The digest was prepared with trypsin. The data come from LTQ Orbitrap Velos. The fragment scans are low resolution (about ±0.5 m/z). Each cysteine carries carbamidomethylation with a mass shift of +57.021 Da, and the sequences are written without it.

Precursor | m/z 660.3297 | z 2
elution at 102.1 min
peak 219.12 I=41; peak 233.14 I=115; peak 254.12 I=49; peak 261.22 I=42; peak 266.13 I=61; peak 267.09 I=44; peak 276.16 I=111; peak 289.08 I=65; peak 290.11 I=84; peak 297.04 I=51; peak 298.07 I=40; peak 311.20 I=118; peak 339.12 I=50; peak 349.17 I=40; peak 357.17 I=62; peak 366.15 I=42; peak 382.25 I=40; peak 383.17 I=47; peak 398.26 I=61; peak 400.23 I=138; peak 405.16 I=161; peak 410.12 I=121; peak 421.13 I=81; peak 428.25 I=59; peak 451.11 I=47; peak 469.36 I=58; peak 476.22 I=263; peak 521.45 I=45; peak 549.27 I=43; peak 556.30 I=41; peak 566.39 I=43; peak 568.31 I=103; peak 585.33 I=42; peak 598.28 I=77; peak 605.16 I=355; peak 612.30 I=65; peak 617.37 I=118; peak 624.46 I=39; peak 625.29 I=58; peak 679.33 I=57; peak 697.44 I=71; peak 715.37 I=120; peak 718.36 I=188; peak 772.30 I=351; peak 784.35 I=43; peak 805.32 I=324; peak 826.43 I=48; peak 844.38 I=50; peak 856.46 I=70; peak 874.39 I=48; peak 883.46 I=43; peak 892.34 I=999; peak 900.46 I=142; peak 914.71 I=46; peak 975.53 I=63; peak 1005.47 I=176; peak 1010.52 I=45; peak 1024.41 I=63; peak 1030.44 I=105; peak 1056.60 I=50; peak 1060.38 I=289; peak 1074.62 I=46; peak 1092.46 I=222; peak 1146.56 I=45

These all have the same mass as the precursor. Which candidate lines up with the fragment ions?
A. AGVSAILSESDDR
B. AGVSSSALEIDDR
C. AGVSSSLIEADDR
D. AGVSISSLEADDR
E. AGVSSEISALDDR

Answer: D

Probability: 0.99
Fragment matches: 290.11 [y2], 297.04 [b4-H2O], 400.23 [a5], 405.16 [y3], 410.12 [b5-H2O], 428.25 [b5], 476.22 [y4], 605.16 [y5], 697.44 [b8-H2O], 715.37 [b8], 718.36 [y6], 805.32 [y7], 826.43 [b9-H2O], 844.38 [b9], 874.39 [y8-H2O], 892.34 [y8], 1005.47 [y9], 1030.44 [b11], 1092.46 [y10]